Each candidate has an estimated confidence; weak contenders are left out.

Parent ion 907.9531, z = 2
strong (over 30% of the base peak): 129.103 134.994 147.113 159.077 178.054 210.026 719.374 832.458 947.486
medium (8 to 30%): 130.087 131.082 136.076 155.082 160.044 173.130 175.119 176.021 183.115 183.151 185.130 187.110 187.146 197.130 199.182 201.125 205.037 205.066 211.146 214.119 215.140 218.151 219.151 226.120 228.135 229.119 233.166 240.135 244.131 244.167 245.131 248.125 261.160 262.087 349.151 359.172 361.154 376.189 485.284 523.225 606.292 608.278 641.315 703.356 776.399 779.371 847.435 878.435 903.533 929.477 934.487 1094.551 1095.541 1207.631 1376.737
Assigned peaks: y3 +SAA at 248.125, y7 at 608.278, b5 at 606.292, b6 +L at 719.374, b7 +I at 832.458, b8 +D at 947.486, b9 +F at 1094.551, b10 +L at 1207.631, y8-H2O at 703.356, b2-H2O at 240.135, b8-H2O at 929.477, int GGV at 214.119, int GVS-H2O at 226.120, int GVS at 244.131, int M[+15.9949]GG at 262.087, int SNF at 349.151, int M[+15.9949]GGV at 361.154, int IDF at 376.189, int DFLM[+15.9949] at 523.225
What it could be:
  KESNFLIDFLM[+15.9949]GGVSAA, probability 90%
Molecular formula: C81H127N19O26S | Mass error: -0.2 ppm | Bonds covered: 7 of 16 | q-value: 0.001 | Protein: ADP,ATP carrier protein 2 (PET9, P18239) | Species: Saccharomyces cerevisiae | Precursor neutral mass: 1813.892 Da | Specificity: one end was not made by the enzyme | Stretches of unproven order: K1-F5, M11-V14, S15-A17

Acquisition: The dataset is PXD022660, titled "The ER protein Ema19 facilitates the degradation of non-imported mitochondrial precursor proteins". Species listed for the study: Chlamydomonas reinhardtii and Saccharomyces cerevisiae. Recorded for this sample: material: cell lysate; medium: full medium with 2% glucose; extract: GFP-Trap co-immunoprecipitation, on-bead tryptic digest. For digestion, trypsin was used. The instrument used was Q Exactive HF. Fragments with a clear isotope pattern were recalculated as singly charged ions.